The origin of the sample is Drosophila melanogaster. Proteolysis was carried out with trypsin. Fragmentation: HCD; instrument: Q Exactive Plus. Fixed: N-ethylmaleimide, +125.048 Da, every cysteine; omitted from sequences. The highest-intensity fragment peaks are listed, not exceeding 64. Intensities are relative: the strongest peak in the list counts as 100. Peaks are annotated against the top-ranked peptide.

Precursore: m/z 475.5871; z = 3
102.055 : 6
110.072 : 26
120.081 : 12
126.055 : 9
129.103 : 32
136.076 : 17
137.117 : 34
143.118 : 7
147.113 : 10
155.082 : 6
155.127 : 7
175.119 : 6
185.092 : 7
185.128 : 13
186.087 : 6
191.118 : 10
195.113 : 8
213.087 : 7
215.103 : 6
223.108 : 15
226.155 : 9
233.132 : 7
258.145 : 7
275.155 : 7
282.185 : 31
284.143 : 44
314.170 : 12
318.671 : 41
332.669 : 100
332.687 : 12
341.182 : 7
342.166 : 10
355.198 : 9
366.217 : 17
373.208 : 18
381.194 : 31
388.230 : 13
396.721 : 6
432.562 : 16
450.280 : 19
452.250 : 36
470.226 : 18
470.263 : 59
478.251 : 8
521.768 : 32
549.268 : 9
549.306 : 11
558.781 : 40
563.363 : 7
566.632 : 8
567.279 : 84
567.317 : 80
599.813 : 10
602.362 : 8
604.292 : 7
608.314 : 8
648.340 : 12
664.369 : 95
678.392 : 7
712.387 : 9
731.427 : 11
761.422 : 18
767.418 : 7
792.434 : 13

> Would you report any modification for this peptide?
No, nothing to report.

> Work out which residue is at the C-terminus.
Lysine, i.e. K.

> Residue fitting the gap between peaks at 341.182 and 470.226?
Gap: 129.044 | Match: glutamate (E) | Residue mass: 129.043

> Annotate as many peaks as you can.
102.055 E immonium | 129.103 y1-H2O+ | 147.113 y1+ | 185.092 a2+ | 195.113 PP internal | 213.087 b2+ | 226.155 PK internal | 258.145 y2-H2O+ | 275.155 y5-H2O++ | 284.143 b5++ | 332.669 b6++ | 332.687 y6++ | 341.182 b3+ | 355.198 y3-H2O+ | 373.208 y3+ | 381.194 b7++ | 452.250 y4-H2O+ | 470.226 b4+ | 470.263 y4+ | 478.251 b9++ | 549.268 b5-H2O+ | 549.306 y5-H2O+ | 567.279 b5+ | 567.317 y5+ | 664.369 y6+ | 761.422 y7+

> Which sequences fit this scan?
1) DPKEPPPPPPPEK - 0.99

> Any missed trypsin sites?
Cleavage was missed after K3, for a total of 1.